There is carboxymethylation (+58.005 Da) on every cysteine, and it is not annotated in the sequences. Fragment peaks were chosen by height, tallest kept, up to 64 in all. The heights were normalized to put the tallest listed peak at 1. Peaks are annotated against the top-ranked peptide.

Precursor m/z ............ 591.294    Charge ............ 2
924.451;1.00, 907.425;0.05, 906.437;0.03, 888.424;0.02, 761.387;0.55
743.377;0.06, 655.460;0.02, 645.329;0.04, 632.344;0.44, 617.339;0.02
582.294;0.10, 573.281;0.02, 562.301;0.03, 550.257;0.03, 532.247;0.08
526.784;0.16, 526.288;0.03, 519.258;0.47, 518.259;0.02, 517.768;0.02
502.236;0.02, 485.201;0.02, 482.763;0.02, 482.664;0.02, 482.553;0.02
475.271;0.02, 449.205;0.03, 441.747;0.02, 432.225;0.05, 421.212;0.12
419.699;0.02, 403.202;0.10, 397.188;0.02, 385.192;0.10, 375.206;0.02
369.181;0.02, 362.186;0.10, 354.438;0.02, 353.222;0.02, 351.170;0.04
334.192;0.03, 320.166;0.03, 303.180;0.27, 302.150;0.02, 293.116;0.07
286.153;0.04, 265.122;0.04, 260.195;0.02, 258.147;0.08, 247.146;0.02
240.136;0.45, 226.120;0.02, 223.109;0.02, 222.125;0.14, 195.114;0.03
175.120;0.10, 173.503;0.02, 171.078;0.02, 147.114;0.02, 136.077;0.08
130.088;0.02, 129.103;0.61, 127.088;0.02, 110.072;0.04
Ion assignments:
924.451 y7
761.387 y6
519.258 y4
240.136 b2-18
632.344 y5
303.180 y2
526.784 y8^2
421.212 b3
403.202 b3-18
582.294 prec-18^2
175.120 y1
532.247 b4-18
136.077 Imm-Y
258.147 b2
293.116 int. YE
743.377 y6-18
432.225 y3
907.425 y7-17
286.153 y2-17
645.329 b5-18
265.122 int. YE-28
906.437 y7-18
550.257 b4
502.236 y4-17
518.259 y8-17^2
517.768 y8-18^2
Sequence: EKYEISEQR, firm
Share of listed intensity explained: 72%
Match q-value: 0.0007
Order taken from the database: none

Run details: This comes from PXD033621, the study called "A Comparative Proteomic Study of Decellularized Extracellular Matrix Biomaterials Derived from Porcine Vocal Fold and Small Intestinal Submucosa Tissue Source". Sample source (organism): Sus scrofa. Sample details: material: small intestinal submucosa; treatment: decellularized (commercial). Enzyme: trypsin. Acquisition was done on Orbitrap Fusion.